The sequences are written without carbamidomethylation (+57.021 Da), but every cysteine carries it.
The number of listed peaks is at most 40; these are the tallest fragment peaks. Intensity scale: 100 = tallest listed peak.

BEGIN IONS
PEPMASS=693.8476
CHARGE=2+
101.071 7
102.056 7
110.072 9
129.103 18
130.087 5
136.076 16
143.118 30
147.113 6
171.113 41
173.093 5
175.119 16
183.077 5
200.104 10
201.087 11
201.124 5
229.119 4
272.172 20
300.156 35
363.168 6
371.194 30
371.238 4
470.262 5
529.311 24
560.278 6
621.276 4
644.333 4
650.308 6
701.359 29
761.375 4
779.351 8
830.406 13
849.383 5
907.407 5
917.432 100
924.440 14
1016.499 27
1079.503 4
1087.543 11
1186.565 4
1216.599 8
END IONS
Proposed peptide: AVEAVSEGDASVPR - 0.99
Mods: none
Molecular formula: C57H95N17O23
Theoretical neutral mass: 1385.6787 Da
Precursor mass error: +1.4 ppm
From protein: HECT-type E3 ubiquitin transferase (Tb08.29O9.320, Q580G4)
Protein's organism: Trypanosoma brucei
Fragment matches: {"y9": 917.432, "b2": 171.113, "b3": 300.156, "a2": 143.118, "b4": 371.194, "y7": 701.359, "y10": 1016.499, "y5": 529.311, "y2": 272.172, "y1": 175.119, "y8": 830.406, "int. EA": 201.087, "y11": 1087.543, "Imm-E": 102.056, "int. EA-H2O": 183.077, "int. VE-CO": 201.124, "b5": 470.262, "int. EA-CO": 173.093, "y3": 371.238, "int. VE": 229.119, "y6": 644.333}

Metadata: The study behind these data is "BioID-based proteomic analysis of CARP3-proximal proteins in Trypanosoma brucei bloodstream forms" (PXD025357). The sample was obtained from Trypanosoma brucei. Conditions of this sample: material: cells; time: bloodstream form. Digestion was done with trypsin. Acquisition instrument: Q Exactive. Fragment peaks have been charge-reduced to 1+ wherever their charge could be determined.